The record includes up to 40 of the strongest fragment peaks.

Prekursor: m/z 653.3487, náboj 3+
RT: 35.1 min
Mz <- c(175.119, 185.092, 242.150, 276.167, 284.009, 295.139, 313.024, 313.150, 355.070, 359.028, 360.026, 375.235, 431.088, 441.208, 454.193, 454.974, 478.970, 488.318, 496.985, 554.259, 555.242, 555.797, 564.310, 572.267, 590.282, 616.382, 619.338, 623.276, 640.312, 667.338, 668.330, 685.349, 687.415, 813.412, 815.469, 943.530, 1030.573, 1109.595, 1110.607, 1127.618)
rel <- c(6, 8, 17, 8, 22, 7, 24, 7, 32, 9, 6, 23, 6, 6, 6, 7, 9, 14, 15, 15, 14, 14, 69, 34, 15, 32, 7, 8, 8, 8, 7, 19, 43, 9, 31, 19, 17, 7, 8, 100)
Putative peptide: QTSTATIQPSQQAQIVTR
Conf.: 0.99
PTMs: none | Molecular formula: C81H140N26O30 | Theoretical neutral mass: 1957.0229 Da | Precursor error: +0.7 ppm | Share of listed intensity explained: 73% | Source protein: TOX high mobility group box family member 4 (TOX4, O94842) | Taxon: Homo sapiens | Precursor neutral mass: 1957.024 Da | Residues whose order the peaks leave open: Q1-T6, I7-Q8
Peaks accounted for: 175.119 is y1, 185.092 is internal-PS, 242.150 is internal-IQ, 276.167 is y2, 295.139 is internal-QPS-H2O, 313.150 is internal-QPS, 375.235 is y3, 441.208 is internal-QPSQ, 488.318 is y4, 555.797 is y10-NH3²⁺, 564.310 is y10²⁺, 572.267 is b6-H2O, 590.282 is b6, 616.382 is y5, 619.338 is y11-H2O²⁺, 685.349 is b7-H2O, 687.415 is y6, 813.412 is b8-H2O, 815.469 is y7, 943.530 is y8, 1030.573 is y9, 1109.595 is y10-H2O, 1110.607 is y10-H2O iso1, 1127.618 is y10

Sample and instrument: The analysed material came from Homo sapiens. Fragmentation | HCD.